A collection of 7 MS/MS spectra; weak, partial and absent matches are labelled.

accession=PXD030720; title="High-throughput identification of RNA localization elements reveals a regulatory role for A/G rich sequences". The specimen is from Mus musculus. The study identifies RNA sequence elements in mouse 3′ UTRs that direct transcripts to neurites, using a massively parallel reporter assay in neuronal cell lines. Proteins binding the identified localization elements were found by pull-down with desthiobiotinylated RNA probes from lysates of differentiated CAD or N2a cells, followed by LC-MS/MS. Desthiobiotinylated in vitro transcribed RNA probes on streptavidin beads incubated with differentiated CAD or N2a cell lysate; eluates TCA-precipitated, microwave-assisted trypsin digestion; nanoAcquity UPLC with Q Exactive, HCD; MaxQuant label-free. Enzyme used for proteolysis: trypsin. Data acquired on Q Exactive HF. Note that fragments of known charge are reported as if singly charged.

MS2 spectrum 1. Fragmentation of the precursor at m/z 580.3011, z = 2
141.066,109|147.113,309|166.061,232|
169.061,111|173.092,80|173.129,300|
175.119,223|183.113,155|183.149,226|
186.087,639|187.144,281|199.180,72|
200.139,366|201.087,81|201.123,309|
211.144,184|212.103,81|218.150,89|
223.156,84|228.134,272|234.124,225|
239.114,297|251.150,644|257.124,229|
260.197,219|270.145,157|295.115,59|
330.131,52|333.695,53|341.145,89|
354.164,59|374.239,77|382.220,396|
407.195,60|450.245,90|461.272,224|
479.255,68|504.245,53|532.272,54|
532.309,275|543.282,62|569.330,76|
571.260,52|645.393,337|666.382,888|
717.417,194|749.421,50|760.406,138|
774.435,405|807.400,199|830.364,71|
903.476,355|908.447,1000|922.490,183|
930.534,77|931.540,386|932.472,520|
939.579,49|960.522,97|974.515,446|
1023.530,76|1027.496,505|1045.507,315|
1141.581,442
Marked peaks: [(147.113, "y1"), (169.061, "b2-NH3"), (186.087, "b2"), (239.114, "b3-H2O"), (257.124, "b3"), (260.197, "y2"), (330.131, "int. AEE"), (374.239, "y3"), (461.272, "y4"), (532.309, "y5"), (645.393, "y6"), (774.435, "y7"), (903.476, "y8"), (974.515, "y9")]
Best match: ANAEELASNLK (prob. 0.99)
Chemical formula: C48H82N14O19
Share of listed intensity explained: 27%
From protein: ATP-dependent RNA helicase DDX42 (Ddx42, Q810A7)
Residues whose order the peaks leave open: A1-N2

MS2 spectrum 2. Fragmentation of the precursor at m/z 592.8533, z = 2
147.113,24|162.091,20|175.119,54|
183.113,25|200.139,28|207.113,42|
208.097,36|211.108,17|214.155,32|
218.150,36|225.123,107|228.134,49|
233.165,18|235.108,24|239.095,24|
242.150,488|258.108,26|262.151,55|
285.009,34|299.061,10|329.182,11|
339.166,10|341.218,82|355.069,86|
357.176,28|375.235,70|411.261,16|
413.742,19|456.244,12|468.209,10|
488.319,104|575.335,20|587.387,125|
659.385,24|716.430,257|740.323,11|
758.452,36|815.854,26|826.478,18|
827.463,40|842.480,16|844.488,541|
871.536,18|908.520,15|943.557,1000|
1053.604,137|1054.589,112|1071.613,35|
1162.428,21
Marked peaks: [(175.119, "y1"), (200.139, "int. QV-CO"), (214.155, "a2"), (225.123, "b2-NH3"), (228.134, "int. QV"), (242.150, "b2"), (258.108, "int. QE"), (262.151, "y2"), (339.166, "int. VQE-H2O"), (341.218, "b3"), (357.176, "int. VQE"), (375.235, "y3"), (413.742, "y7-H2O 2+"), (456.244, "int. VQEV"), (488.319, "y4"), (587.387, "y5"), (716.430, "y6"), (826.478, "y7-H2O"), (827.463, "y7-NH3"), (844.488, "y7"), (943.557, "y8"), (1053.604, "y9-H2O"), (1054.589, "y9-NH3"), (1071.613, "y9")]
Best match: IQVQEVILSR (prob. 0.99)
Chemical formula: C52H93N15O16
Share of listed intensity explained: 85%
From protein: tRNA-splicing endonuclease subunit Sen2 (Tsen2, Q6P7W5)
Residues whose order the peaks leave open: none

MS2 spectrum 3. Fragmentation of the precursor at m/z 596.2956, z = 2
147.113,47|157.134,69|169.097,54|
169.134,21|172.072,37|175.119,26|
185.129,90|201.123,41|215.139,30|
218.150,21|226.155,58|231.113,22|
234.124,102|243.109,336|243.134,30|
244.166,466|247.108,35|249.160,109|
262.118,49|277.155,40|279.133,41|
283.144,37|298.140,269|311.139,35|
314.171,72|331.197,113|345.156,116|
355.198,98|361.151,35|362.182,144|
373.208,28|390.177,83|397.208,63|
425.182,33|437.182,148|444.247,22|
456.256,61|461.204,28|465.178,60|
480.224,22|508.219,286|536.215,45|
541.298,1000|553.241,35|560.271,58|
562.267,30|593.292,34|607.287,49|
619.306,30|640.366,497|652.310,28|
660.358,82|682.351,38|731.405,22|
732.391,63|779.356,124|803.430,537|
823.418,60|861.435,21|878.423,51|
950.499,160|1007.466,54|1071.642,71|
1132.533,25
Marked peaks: [(147.113, "y1"), (157.134, "a2"), (185.129, "b2"), (314.171, "b3"), (331.197, "y3"), (593.292, "y5"), (779.356, "y7"), (878.423, "y8"), (1007.466, "y9")]
Best match: LAEVGEFDPSK (prob. 0.75) or LAEVGEFDSPK (prob. 0.15)
Two adjacent residues could be the other way round.

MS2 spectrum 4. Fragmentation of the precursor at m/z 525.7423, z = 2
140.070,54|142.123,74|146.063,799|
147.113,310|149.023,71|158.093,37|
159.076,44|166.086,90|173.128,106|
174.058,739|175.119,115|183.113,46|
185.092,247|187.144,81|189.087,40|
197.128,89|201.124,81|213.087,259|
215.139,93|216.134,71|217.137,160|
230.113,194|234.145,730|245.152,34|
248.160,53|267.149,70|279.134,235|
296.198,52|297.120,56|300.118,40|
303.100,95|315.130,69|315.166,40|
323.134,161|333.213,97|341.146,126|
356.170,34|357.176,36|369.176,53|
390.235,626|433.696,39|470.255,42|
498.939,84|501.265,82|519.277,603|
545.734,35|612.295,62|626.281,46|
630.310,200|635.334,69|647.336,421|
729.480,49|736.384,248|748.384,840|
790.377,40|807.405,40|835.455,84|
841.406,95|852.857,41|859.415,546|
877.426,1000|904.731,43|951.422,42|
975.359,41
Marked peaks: [(146.063, "a1"), (147.113, "y1"), (174.058, "b1"), (216.134, "y2-H2O"), (230.113, "int. TQ"), (234.145, "y2"), (297.120, "int. QEG-H2O"), (303.100, "b2"), (315.130, "int. QEG"), (315.166, "y6-H2O 2+"), (333.213, "y3"), (390.235, "y4"), (501.265, "y5-H2O"), (519.277, "y5"), (630.310, "y6-NH3"), (647.336, "y6"), (748.384, "y7"), (859.415, "y8-H2O"), (877.426, "y8")]
Best match: (+42.01)-METQEGVSK (prob. 0.99)
Chemical formula: C42H71N11O18S
Share of listed intensity explained: 67%
From protein: Methenyltetrahydrofolate synthase domain-containing protein (Mthfsd, Q3URQ7)
Residues whose order the peaks leave open: none

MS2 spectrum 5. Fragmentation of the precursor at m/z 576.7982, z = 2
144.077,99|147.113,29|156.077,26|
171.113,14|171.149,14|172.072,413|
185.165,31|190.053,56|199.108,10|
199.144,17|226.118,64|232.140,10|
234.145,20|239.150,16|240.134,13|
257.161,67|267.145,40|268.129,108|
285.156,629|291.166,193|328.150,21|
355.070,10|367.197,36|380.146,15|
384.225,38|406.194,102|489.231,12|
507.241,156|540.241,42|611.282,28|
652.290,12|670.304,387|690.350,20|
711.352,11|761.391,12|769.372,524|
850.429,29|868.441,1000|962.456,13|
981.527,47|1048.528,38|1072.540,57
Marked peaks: [(144.077, "a2"), (147.113, "y1"), (171.113, "int. GI"), (171.149, "int. VV-CO"), (172.072, "b2"), (199.144, "int. VV"), (234.145, "y2"), (257.161, "a3"), (267.145, "b3-H2O"), (268.129, "b3-NH3"), (285.156, "b3"), (291.166, "y3"), (367.197, "b4-NH3"), (380.146, "int. YTD"), (384.225, "b4"), (406.194, "y4"), (489.231, "y5-H2O"), (507.241, "y5"), (652.290, "y6-H2O"), (670.304, "y6"), (769.372, "y7"), (850.429, "y8-H2O"), (868.441, "y8"), (981.527, "y9")]
Best match: NGIVVYTDGSK (prob. 0.99)
Chemical formula: C50H81N13O18
Share of listed intensity explained: 89%
Residues whose order the peaks leave open: N1-G2

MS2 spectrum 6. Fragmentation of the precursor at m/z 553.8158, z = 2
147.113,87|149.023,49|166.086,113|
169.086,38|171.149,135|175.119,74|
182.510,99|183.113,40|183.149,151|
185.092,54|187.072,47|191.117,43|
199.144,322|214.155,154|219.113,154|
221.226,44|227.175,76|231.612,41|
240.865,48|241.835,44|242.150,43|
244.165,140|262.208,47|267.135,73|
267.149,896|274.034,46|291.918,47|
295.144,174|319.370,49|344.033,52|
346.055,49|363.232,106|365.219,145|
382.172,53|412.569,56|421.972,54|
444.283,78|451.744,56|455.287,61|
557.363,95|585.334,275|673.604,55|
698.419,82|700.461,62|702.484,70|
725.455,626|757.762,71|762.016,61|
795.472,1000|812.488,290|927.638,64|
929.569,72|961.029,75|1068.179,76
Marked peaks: [(147.113, "y1"), (185.092, "int. SP"), (227.175, "int. IL"), (244.165, "y2"), (267.149, "a2"), (295.144, "b2"), (363.232, "y7 2+"), (382.172, "b3"), (444.283, "y4"), (557.363, "y5"), (725.455, "y7"), (812.488, "y8")]
Best match: FFSPAILSPK (prob. 0.99)
Chemical formula: C55H83N11O13
Share of listed intensity explained: 38%
From protein: Ras GTPase-activating protein 4 (Rasa4, Q6PFQ7)
Residues whose order the peaks leave open: P4-A5, L7-S8

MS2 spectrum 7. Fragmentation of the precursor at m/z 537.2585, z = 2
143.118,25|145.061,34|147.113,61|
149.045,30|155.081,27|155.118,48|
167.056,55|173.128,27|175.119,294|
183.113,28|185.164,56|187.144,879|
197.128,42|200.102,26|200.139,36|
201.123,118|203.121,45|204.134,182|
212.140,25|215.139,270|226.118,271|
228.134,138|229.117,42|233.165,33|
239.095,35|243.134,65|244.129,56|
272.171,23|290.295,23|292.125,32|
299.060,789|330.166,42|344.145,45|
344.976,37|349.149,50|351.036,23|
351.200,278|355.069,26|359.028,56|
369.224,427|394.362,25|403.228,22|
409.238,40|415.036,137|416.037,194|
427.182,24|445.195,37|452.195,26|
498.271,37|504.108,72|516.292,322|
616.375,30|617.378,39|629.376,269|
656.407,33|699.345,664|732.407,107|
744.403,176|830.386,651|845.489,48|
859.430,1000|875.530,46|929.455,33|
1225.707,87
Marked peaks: [(145.061, "b2"), (147.113, "y1"), (204.134, "y2"), (226.118, "b3-H2O"), (244.129, "b3"), (349.149, "int. SNF"), (351.200, "y3"), (498.271, "y4"), (699.345, "y6"), (830.386, "y7"), (929.455, "y8")]
Best match: GSVMSNFFGK (prob. 0.99)
Chemical formula: C48H72N12O14S
Share of listed intensity explained: 26%
From protein: DNA polymerase delta subunit 3 (Pold3, Q9EQ28)
Residues whose order the peaks leave open: G1-S2, S5-N6